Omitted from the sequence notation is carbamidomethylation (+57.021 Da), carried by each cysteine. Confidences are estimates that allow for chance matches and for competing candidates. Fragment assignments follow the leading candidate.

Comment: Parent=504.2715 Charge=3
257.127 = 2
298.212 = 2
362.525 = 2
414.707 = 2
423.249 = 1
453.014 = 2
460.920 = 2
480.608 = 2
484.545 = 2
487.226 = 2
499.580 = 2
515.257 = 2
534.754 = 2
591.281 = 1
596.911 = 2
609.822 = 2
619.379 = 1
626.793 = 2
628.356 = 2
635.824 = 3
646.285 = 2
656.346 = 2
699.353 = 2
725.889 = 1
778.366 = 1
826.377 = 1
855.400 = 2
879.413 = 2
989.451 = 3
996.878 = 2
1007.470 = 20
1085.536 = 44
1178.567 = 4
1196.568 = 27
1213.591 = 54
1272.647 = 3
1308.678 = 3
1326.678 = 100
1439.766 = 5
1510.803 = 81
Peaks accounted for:
656.346 → y5
414.707 → y7^2+ +GD
1085.536 → y9 +GK[+72.0211]
1213.591 → y10 +Q
1326.678 → y11 +L
1439.766 → y12 +L
298.212 → b3 +ALL
423.249 → y3-NH3
534.754 → y9-NH3^2+
1196.568 → y10-NH3
1308.678 → y11-H2O
1510.803 → precursor
Putative IDs:
1. ALLQGK[+72.0211]GDSEHKR: 0.70
Neutral mass: 1509.793 Da

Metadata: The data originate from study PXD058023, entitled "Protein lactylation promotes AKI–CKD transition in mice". The specimen is from Mus musculus. Conditions of this sample: material: kidney. Cleaved with trypsin. The mass spectrometer was timsTOF Pro. The software merged each recognised isotope cluster into one peak at charge 1.